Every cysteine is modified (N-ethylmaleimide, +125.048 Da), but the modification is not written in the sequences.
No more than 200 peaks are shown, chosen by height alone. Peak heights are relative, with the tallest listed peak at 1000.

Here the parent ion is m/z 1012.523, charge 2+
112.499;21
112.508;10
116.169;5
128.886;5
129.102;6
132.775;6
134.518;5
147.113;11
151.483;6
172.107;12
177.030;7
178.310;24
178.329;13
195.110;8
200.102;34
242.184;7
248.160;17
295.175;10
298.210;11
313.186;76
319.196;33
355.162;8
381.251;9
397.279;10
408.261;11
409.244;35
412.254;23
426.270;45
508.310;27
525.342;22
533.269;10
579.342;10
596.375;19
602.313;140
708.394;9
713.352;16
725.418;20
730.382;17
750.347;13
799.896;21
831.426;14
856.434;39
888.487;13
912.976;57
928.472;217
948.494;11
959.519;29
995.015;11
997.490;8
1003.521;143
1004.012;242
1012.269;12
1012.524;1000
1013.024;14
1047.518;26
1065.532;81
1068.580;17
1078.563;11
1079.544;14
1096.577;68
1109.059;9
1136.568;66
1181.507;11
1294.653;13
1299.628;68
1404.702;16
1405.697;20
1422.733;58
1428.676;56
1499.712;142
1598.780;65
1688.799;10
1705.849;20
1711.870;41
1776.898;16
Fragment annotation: 147.11 is y1, 248.16 is y2, 319.20 is y3, 602.31 is y6, 831.43 is y8, 928.47 is y9, 1065.53 is y10, 533.27 is y10++, 1136.57 is y11, 1299.63 is y12, 1428.68 is y13, 1499.71 is y14, 1598.78 is y15, 799.90 is y15++, 1711.87 is y16, 856.43 is y16++, 912.98 is y17++, 948.49 is y18++, 200.10 is b2, 313.19 is b3, 426.27 is b4, 525.34 is b5, 596.38 is b6, 725.42 is b7, 888.49 is b8, 959.52 is b9, 1096.58 is b10, 1422.73 is b13, 1705.85 is b16, 1776.90 is b17, 129.10 is y1-H2O, 713.35 is y7-NH3, 1047.52 is y10-H2O, 295.18 is b3-H2O, 408.26 is b4-H2O, 409.24 is b4-NH3, 508.31 is b5-NH3, 579.34 is b6-NH3, 708.39 is b7-NH3, 1078.56 is b10-H2O, 1079.54 is b10-NH3, 1405.70 is b13-NH3, 172.11 is a2, 1068.58 is a10, 1003.52 is p-H2O++, 1004.01 is p-NH3++, 1012.52 is p++, 298.21 is int AIL, 355.16 is int PGEA, 397.28 is int AILV, 1013.02 is p++ M+1
Leading candidate: QAILVAEYAHPTQPGEATK, 0.99
Chemical formula: C90H142N24O29
Cleavages seen: 15 of 18
Source protein: Profilin (FGENESH: predicted gene_10.13, A0A061AKI4)
Location: 94-112
Species: Rhodotorula toruloides

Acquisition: Organisms in this study: Yarrowia lipolytica and Rhodotorula toruloides. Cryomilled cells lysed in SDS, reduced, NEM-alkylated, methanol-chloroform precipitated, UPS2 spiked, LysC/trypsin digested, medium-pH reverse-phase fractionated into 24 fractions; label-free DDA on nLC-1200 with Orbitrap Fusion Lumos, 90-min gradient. The sample: strain: IFO0880; material: cells; method: label-free data-dependent acquisition, Orbitrap Fusion Lumos. Peptides were produced with trypsin as the protease. The fragmentation method was HCD.